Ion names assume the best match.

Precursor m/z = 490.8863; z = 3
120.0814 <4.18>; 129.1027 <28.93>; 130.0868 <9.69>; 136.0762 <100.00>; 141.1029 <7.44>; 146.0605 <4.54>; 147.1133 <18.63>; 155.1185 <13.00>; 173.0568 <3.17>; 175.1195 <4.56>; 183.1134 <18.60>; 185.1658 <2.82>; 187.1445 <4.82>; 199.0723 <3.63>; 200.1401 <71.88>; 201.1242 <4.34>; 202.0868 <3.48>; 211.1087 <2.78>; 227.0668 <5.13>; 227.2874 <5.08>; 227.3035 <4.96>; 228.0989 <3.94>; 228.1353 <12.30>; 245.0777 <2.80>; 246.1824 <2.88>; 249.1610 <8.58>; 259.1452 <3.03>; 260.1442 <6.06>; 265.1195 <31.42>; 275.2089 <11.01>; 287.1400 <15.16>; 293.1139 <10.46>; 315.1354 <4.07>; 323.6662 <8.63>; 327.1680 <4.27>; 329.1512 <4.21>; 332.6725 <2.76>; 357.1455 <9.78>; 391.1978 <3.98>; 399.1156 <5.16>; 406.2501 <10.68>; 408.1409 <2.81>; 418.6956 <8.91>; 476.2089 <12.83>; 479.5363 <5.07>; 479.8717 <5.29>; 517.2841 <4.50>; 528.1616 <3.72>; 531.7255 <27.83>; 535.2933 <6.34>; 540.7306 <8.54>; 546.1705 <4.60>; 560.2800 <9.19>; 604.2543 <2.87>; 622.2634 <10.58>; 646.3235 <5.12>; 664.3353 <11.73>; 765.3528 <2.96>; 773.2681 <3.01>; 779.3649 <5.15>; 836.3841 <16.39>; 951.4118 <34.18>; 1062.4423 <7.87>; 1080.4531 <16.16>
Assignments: 129.1027 [y1-H2O+], 130.0868 [y1-NH3+], 136.0762 [imm(Y)], 147.1133 [y1+], 173.0568 [internal DG], 200.1401 [a2+], 211.1087 [b2-NH3+], 227.0668 [internal ED-H2O], 228.1353 [b2+], 245.0777 [internal ED], 259.1452 [y4-H2O++], 260.1442 [internal MK], 265.1195 [internal YE-CO], 275.2089 [y2+], 293.1139 [internal YE], 323.6662 [y5-H2O++], 332.6725 [y5++], 391.1978 [b3+], 406.2501 [y3+], 408.1409 [internal YED], 418.6956 [y7++], 476.2089 [y8++], 517.2841 [y4-H2O+], 531.7255 [y9-H2O++], 535.2933 [y4+], 540.7306 [y9++], 622.2634 [y10++], 646.3235 [y5-H2O+], 664.3353 [y5+], 779.3649 [y6+], 836.3841 [y7+], 951.4118 [y8+], 1062.4423 [y9-H2O+], 1080.4531 [y9+]
Peptide candidates: {"NLYEDGDEEMKK": "99%"}
Formula: C61H95N15O25S | Theoretical neutral mass: 1469.6344 Da | Error: +1.8 ppm | Residues whose order the peaks leave open: N1-L2

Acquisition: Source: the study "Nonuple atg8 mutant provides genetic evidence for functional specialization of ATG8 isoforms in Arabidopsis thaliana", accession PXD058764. Biological source: Arabidopsis thaliana. Sample details: strain: Col-0; material: seedlings, 7-day-old; extract: streptavidin pull-down of biotinylated proteins, on-bead trypsin digest. Protein cleavage by trypsin. Fragment spectra were generated by HCD and measured on Orbitrap Exploris 480.